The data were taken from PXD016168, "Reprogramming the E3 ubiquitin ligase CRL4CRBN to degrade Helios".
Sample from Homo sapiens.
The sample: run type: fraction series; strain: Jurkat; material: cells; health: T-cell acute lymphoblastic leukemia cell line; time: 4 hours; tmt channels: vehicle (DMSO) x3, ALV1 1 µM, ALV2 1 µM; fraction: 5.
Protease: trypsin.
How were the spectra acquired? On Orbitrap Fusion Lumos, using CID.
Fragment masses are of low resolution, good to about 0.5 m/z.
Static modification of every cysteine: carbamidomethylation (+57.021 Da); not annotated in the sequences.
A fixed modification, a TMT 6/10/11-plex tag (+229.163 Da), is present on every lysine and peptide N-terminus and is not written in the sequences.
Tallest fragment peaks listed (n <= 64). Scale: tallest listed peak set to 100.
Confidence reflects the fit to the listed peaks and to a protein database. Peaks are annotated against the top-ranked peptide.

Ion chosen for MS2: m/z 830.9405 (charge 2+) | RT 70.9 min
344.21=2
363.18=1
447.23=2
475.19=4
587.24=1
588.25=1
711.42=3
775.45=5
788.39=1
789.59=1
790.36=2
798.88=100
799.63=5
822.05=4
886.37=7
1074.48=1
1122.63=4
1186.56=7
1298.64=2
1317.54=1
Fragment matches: 344.21 b_1, 447.23 a_2, 475.19 b_2, 775.45 y_7, 822.05 precursor-H2O++, 886.37 b_6, 1298.64 b_10-H2O
Potential peptides:
1) NMPQADAM[+15.9949]VLVAR [0.90]
Chemical formula: C67[13C]4H122N19[15N]O21S2; Intensity explained: 17%; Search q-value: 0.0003; Protein: Nuclear receptor coactivator 5 (NCOA5, Q9HCD5); Position in protein: 280-292; Protein's organism: Homo sapiens; Neutral mass: 1659.866 Da; Stretches of unproven order: P3-D6, A7-R13